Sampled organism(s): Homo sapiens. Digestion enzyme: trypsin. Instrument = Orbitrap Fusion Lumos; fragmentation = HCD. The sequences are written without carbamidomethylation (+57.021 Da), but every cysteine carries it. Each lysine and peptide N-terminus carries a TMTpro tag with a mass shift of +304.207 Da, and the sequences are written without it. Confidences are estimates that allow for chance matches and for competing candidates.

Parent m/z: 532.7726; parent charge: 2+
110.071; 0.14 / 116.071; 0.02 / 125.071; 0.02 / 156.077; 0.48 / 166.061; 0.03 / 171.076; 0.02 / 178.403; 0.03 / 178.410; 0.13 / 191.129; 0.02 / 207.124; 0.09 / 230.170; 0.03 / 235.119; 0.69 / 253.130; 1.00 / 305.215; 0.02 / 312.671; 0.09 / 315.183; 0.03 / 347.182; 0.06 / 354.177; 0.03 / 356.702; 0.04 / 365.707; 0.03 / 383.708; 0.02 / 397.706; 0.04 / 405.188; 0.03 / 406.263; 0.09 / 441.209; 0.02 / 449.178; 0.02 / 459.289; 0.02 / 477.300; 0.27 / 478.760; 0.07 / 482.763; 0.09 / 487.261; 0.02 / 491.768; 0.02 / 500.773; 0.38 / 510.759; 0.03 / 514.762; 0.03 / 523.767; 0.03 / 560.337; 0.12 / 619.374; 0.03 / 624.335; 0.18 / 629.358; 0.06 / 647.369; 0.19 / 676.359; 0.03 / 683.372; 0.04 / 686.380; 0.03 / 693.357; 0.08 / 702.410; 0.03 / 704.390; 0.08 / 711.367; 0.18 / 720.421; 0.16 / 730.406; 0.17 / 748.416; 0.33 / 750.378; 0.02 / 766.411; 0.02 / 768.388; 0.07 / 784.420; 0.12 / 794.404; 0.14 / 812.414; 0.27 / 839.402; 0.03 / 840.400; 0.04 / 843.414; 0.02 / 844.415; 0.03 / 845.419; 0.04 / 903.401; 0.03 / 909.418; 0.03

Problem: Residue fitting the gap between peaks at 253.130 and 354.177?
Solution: Between the peaks lies a gap of 101.047, matching threonine (T), for which the residue mass is 101.048.

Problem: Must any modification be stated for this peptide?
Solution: Reportable modification: yes; oxidation on M3.

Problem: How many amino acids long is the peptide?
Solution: 7 amino acid residues.

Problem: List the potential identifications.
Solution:
1. TAM(+15.99)STPH, 0.99

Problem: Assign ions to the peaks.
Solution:
156.08  y1 +H
253.13  y2 +P
354.18  y3 +T
441.21  y4 +S
406.26  b1 +T
477.30  b2 +A
624.34  b3 +M(+15.99)
711.37  b4 +S
812.41  b5 +T
235.12  y2-H2O
459.29  b2-H2O
560.34  b3-CH4SO
647.37  b4-CH4SO
693.36  b4-H2O
748.42  b5-CH4SO
794.40  b5-H2O
683.37  a4
784.42  a5
500.77  precursor-CH4SO^2
523.77  precursor-H2O^2
110.07  imm(H)
305.22  intact tag